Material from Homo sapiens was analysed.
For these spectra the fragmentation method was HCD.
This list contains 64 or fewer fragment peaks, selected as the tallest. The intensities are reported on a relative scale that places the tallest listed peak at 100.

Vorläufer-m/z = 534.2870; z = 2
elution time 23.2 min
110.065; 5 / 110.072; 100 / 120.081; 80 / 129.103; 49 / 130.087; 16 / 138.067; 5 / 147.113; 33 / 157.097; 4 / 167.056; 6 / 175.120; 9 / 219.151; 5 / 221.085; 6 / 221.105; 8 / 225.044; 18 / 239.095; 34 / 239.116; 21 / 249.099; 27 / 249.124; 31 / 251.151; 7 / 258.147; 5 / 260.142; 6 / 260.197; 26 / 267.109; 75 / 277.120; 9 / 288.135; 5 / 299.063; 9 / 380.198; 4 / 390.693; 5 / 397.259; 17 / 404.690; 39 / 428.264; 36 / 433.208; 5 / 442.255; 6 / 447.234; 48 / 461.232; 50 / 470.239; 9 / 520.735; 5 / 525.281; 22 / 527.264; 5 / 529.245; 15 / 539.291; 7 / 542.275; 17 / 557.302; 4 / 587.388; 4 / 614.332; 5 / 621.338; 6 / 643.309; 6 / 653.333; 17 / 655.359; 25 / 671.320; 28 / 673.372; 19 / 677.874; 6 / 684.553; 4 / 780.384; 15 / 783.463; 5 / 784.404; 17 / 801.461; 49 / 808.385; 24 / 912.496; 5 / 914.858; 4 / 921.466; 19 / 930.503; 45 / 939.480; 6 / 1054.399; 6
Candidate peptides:
#1 HEKFEHLK | 99%
Mods: none
Matched intensity: 71%
Source protein: Septin-8 (SEPTIN8, Q92599)
Residues: 367-374
Protein's organism: Homo sapiens
Order taken from the database: none
Peak labels: 110.072 = imm H, 120.081 = imm F, 129.103 = y1-18, 130.087 = y1-17, 147.113 = y1, 239.116 = a2, 249.099 = b2-18, 249.124 = internal FE-28, 251.151 = internal HL, 258.147 = internal EK, 260.197 = y2, 267.109 = b2, 277.120 = internal FE, 397.259 = y3, 404.690 = b6^2+, 461.232 = b7^2+, 525.281 = parent-18^2+, 527.264 = internal FEHL, 542.275 = b4, 655.359 = y5-18, 671.320 = b5, 673.372 = y5, 780.384 = a6, 783.463 = y6-18, 801.461 = y6, 808.385 = b6, 912.496 = y7-18, 921.466 = b7, 930.503 = y7